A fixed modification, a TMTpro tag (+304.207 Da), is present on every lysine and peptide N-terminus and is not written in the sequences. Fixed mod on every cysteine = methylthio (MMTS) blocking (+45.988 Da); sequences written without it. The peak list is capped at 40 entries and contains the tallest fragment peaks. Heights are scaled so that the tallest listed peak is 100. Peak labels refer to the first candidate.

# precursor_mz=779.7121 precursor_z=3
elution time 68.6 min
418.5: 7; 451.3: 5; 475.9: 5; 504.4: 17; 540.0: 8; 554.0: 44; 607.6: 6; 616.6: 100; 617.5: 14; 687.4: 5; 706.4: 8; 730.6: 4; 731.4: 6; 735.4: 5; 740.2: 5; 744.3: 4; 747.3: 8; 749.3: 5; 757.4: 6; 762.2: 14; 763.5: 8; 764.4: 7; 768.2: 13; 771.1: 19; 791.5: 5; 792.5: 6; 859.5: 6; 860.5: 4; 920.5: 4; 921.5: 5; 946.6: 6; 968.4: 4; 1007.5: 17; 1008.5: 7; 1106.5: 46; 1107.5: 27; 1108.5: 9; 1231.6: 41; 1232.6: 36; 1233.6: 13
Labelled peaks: y6 = 762.2 | y7 = 859.5 | y8 = 946.6 | y11 = 1231.6 | y11²⁺ = 616.6 | b4 = 706.4 | b7 = 1007.5 | b7²⁺ = 504.4 | b8 = 1106.5 | b8²⁺ = 554.0 | b11-H2O²⁺ = 687.4 | y7 isotope = 860.5 | b7 isotope = 1008.5 | b8 isotope = 1107.5 | y11 isotope = 1232.6
Suggested sequence: GNTEEDGVPSTSPMEVLDR [90%]
Mods: only the fixed ones
Elemental formula: C90[13C]7H158N24[15N]2O38S
Calculated monoisotopic mass: 2336.1127 Da
Precursor mass error: +0.8 ppm
Intensity explained: 67%
Backbone bonds with an ion: 6 of 18
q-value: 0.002
Protein: Hamartin (TSC1, Q92574)

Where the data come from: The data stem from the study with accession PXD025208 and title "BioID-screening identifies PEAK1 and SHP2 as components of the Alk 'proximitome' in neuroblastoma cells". Species of origin: Homo sapiens. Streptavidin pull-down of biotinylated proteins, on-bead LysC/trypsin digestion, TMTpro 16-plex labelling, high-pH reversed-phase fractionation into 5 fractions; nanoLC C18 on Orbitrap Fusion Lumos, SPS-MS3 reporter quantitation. Conditions of this sample: strain: neuroblastoma cell line expressing inducible ALK-BirA*; material: cells; extract: streptavidin pull-down of biotinylated proteins. Digestion: trypsin. The measurements used Orbitrap Fusion Lumos as the mass spectrometer and CID for fragmentation. Expect fragment mass errors of up to 0.5 m/z.